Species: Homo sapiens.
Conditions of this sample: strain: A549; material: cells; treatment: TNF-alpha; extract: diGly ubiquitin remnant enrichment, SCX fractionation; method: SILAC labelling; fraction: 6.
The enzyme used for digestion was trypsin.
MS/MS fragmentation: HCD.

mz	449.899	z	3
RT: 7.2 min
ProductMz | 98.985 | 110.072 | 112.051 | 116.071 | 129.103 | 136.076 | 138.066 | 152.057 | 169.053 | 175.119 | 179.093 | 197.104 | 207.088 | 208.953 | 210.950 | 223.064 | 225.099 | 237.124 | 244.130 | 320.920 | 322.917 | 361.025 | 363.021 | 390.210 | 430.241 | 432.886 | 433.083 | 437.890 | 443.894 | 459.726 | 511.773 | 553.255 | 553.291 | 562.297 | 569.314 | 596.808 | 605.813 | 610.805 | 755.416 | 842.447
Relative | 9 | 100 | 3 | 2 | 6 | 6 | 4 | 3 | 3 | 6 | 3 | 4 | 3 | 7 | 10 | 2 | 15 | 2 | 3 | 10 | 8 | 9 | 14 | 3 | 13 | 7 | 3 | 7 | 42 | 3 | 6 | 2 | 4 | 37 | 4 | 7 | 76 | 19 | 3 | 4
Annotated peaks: H immonium 110.072 | y11^2 605.813 | precursor-H2O^3 443.894 | y10^2 562.297 | b2 225.099 | y4 430.241 | y11-H2O^2 596.808 | y1 175.119 | Y immonium 136.076 | y9^2 511.773 | a2 197.104 | y10-H2O^2 553.291 | y8-NH3 842.447 | y5-NH3 569.314 | b2-H2O 207.088 | y7-NH3 755.416 | b8^2 459.726
Rank 1: HSTYSSVRPASR
Estimated confidence: 0.90
Mods: none | Elemental formula: C56H90N20O19 | Backbone bonds with an ion: 5 of 11 | Organism: Homo sapiens | Neutral mass: 1346.675 Da